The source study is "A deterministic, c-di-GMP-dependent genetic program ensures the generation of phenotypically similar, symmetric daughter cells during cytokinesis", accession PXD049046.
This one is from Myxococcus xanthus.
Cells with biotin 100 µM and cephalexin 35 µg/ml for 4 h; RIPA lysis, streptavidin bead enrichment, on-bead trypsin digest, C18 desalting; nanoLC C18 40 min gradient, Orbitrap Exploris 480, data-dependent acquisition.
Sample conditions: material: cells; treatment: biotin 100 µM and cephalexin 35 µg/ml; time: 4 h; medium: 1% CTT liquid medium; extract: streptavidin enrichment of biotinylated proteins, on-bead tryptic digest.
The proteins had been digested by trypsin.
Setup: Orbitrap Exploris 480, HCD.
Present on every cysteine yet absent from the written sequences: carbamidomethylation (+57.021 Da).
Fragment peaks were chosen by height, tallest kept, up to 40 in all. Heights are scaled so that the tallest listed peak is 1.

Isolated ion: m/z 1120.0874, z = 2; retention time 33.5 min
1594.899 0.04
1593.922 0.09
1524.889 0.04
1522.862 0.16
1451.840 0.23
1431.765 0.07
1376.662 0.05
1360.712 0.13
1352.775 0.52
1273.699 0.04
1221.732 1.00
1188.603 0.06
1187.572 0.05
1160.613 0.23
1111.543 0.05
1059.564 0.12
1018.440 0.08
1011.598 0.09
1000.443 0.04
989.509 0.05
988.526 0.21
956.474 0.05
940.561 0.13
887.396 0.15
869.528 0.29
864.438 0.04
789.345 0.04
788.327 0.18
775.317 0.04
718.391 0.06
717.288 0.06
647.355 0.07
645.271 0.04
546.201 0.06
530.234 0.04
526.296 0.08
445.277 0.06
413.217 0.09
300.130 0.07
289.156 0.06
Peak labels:
b(7) 717.288
b(8) 788.327
y(9) 869.528
b(9) 887.396
y(10) 940.561
y(11) 1011.598
b(10) 1018.440
y(13) 1221.732
y(14) 1352.775
y(15) 1451.840
y(16) 1522.862
y(17) 1593.922
Top hit: LEDAGCAAVMPLAAPIGSGLGIR - 0.90
Modifications: only the fixed ones
Formula: C96H163N27O30S2
Theoretical neutral mass: 2238.1501 Da
Error: +4.5 ppm
Intensity explained: 60%
Bonds covered: 8 of 22
Species: Myxococcus xanthus
Neutral mass: 2238.160 Da
Order not fixed by the main ion series: L1-C6, P11-L12, P15-R23
Likely co-fragmented peptide: NGQLISSAGQTQNIDTTSLASLTAGNVAAMGGLAK (3+), giving b(3) 300.130, b(4) 413.217, y(5) 445.277, y(7) 647.355, y(8) 718.391, y(11) 988.526, y(12) 1059.564, y(13) 1160.613, y(14) 1273.699, y(16) 1431.765